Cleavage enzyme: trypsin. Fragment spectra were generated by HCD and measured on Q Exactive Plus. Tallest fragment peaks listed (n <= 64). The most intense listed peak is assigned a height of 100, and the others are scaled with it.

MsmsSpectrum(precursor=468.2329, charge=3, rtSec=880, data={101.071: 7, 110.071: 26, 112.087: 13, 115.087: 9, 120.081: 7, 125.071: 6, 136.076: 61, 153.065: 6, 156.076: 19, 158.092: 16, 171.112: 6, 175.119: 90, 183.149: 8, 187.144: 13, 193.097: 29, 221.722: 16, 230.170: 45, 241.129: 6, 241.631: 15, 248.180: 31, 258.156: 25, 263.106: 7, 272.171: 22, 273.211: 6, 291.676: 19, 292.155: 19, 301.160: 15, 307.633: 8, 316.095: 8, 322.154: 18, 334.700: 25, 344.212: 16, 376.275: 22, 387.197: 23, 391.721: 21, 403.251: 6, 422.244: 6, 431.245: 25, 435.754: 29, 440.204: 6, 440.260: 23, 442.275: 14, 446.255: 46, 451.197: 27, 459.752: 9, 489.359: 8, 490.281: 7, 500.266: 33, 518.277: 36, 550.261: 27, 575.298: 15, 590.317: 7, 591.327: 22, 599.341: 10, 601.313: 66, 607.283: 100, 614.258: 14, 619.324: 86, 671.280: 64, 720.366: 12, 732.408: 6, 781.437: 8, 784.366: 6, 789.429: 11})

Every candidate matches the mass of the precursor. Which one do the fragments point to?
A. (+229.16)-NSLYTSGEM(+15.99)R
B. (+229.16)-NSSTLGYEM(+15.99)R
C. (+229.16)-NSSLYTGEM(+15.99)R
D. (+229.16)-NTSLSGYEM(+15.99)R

B, sequence (+229.16)-NSSTLGYEM(+15.99)R. b and y ions matched: 5 for A, 13 for B, 6 for C and 9 for D.

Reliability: confident
Ion assignments: 175.119 [y(1)], 322.154 [y(2)], 451.197 [y(3)], 614.258 [y(4)], 307.633 [y(4)++], 671.280 [y(5)], 784.366 [y(6)], 344.212 [b(1)], 431.245 [b(2)], 518.277 [b(3)], 619.324 [b(4)], 732.408 [b(5)], 789.429 [b(6)], 158.092 [y(1)-NH3], 258.156 [y(2)-CH4SO], 153.065 [y(2)-NH3++], 387.197 [y(3)-CH4SO], 550.261 [y(4)-CH4SO], 607.283 [y(5)-CH4SO], 720.366 [y(6)-CH4SO], 500.266 [b(3)-H2O], 601.313 [b(4)-H2O], 403.251 [a(2)], 490.281 [a(3)], 591.327 [a(4)], 171.112 [internal LG], 112.087 [immonium R-NH3], 136.076 [immonium Y], 230.170 [intact tag]